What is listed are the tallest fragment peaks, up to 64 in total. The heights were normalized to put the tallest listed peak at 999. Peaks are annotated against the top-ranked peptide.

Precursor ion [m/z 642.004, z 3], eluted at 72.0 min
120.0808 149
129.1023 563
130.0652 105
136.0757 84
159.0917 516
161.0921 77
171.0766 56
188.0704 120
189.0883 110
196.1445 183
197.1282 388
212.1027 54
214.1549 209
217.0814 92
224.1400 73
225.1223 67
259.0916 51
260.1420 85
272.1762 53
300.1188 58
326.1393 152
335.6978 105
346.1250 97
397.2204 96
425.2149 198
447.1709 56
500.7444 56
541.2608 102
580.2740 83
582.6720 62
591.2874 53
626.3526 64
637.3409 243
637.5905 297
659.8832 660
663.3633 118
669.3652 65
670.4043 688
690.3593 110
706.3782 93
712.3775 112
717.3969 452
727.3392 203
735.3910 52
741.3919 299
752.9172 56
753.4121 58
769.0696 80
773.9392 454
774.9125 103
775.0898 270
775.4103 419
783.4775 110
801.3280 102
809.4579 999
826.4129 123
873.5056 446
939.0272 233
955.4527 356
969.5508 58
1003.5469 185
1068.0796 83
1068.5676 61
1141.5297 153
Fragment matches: 335.6978 -> y6++, 783.4775 -> y7 +I, 969.5508 -> y8 +W, 580.2740 -> b5, 727.3392 -> b6 +F, 826.4129 -> b7 +V, 955.4527 -> b8 +E, 1141.5297 -> b9 +W, 120.0808 -> Imm-F, 136.0757 -> Imm-Y, 159.0917 -> Imm-W
ID: KNSSYFVEWIPNNVKV [90%]
Share of listed intensity explained: 16% | Backbone bonds with an ion: 6 of 15 | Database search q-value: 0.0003

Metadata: The study's record names Escherichia coli and Homo sapiens. A549 cells infected with Salmonella enterica; MAPP proteasome-peptide isolation, proteasome pull-down and whole-cell extract; trypsin digestion for shotgun; label-free LC-MS/MS on Orbitrap Exploris 480. Sample details: strain: A549; material: cells. No enzymatic digestion preceded the measurement of these peptides. Instrument and fragmentation method: Orbitrap Exploris 480, HCD.